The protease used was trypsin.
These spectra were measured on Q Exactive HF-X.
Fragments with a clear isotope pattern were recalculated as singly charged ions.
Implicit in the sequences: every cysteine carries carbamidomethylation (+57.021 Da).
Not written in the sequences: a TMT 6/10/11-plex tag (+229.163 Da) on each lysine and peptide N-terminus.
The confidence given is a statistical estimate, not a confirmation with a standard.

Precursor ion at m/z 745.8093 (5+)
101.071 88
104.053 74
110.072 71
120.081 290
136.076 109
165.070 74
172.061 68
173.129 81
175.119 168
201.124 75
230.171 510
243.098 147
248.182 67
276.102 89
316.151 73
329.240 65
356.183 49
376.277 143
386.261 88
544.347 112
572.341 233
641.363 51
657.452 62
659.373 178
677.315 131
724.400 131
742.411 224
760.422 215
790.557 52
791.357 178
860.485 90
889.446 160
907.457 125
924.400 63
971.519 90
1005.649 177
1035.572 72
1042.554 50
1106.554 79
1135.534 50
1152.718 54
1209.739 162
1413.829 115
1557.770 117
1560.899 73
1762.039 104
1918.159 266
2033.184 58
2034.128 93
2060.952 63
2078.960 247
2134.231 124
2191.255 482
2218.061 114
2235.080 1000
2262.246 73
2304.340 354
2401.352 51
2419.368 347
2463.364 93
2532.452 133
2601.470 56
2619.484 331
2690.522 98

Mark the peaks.
376.277 y1 +K, 790.557 y3 +GK, 1005.649 y6 +GGT, 1152.718 y7 +F, 1209.739 y8 +G, 1413.829 y10 +GF, 1560.899 y11 +F, 1918.159 y12 +K, 2033.184 y13 +D, 2134.231 y14 +T, 2191.255 y15 +G, 2304.340 y16 +L, 2419.368 y17 +D, 2532.452 y18 +L, 2619.484 y19 +S, 2690.522 y20 +A, 329.240 b1 +V, 386.261 b2 +G, 572.341 b3 +W, 659.373 b4 +S, 760.422 b5 +T, 907.457 b6 +M[Oxidation], 1106.554 b8 +QA, 2401.352 y17-H2O, 2601.470 y19-H2O, 641.363 b4-H2O, 889.446 b6-H2O, 971.519 b7-CH4SO, 1042.554 b8-CH4SO, 544.347 a3, 742.411 precursor-NH3^5, 173.129 int SL-CO, 201.124 int SL, 276.102 int M[Oxidation]Q, 316.151 int SLD, 101.071 Imm-Q, 104.053 Imm-M, 120.081 Imm-F, 230.171 tag ion

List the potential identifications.
1. VGWSTM[Oxidation]QASLDLGTDKFGFGFGGTGKK, probability 99%

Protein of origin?
ATP-dependent RNA helicase DDX1 (DDX1, Q92499), residues 147 to 173.

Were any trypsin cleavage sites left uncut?
The chain stayed uncut after K16 and K26, which makes 2.

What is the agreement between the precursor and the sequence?
The error is -0.1 ppm relative to the theoretical m/z of 745.8094.